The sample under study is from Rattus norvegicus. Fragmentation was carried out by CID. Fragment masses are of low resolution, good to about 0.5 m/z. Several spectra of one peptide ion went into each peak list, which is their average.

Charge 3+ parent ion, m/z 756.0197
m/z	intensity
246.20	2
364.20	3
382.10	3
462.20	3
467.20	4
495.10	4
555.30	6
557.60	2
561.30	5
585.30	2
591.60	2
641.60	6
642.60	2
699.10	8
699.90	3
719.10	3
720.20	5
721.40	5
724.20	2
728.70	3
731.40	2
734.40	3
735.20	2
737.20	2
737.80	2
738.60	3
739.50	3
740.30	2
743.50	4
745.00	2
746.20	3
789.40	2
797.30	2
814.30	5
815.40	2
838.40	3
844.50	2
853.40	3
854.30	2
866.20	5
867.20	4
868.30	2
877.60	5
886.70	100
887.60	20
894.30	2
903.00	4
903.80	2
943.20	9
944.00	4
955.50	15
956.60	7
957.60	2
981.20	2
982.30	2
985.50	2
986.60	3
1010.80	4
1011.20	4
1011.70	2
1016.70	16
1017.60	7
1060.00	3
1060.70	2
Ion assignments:
| m/z | ion |
|---|---|
| 246.20 | y2 +AR |
| 462.20 | y4 +TD |
| 561.30 | y5 +V |
| 789.40 | y7 +DL |
| 886.70 | y17++ |
| 943.20 | y18++ +L |
| 1016.70 | y19++ +F |
| 1060.00 | y20++ +S |
| 382.10 | b3 +FSF |
| 853.40 | b16++ |
| 903.00 | b17++ +V |
| 364.20 | b3-H2O |
Assignment: FSFLPGGAHSEMTDDLVTDAR - 99%
Elemental formula: C98H148N26O34S; Matched intensity: 44%; Protein's organism: Rattus norvegicus